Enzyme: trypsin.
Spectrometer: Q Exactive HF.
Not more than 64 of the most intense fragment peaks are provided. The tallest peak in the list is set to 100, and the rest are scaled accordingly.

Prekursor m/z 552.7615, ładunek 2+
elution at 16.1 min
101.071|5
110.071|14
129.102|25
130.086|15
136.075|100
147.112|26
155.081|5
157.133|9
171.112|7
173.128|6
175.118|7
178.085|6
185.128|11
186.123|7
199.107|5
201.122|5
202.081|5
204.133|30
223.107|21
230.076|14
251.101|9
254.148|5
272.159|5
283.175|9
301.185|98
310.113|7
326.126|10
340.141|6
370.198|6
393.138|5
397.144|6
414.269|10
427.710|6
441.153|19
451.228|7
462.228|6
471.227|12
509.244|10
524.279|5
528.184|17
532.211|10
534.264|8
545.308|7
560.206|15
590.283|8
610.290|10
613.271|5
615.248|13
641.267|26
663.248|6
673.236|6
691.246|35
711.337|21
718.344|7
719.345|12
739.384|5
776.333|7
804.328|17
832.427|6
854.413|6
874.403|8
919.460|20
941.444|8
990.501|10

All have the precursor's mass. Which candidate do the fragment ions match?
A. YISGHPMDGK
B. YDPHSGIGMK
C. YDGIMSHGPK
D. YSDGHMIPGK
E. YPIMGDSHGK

Option D. Matched b and y ions per candidate: 4 for A, 3 for B, 5 for C, 15 for D and 4 for E.

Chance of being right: 0.99
Assigned peaks: {"147.112": "y1", "204.133": "y2", "301.185": "y3", "414.269": "y4", "545.308": "y5", "739.384": "y7", "370.198": "y7^2", "854.413": "y8", "427.710": "y8^2", "941.444": "y9", "471.227": "y9^2", "251.101": "b2", "560.206": "b5", "691.246": "b6", "804.328": "b7", "129.102": "y1-H2O", "130.086": "y1-NH3", "186.123": "y2-H2O", "283.175": "y3-H2O", "673.236": "b6-H2O", "223.107": "a2", "532.211": "a5", "663.248": "a6", "776.333": "a7", "155.081": "internal PG", "310.113": "internal DGH", "326.126": "internal GHM", "397.144": "internal SDGH", "441.153": "internal DGHM", "110.071": "Imm-H", "136.075": "Imm-Y"}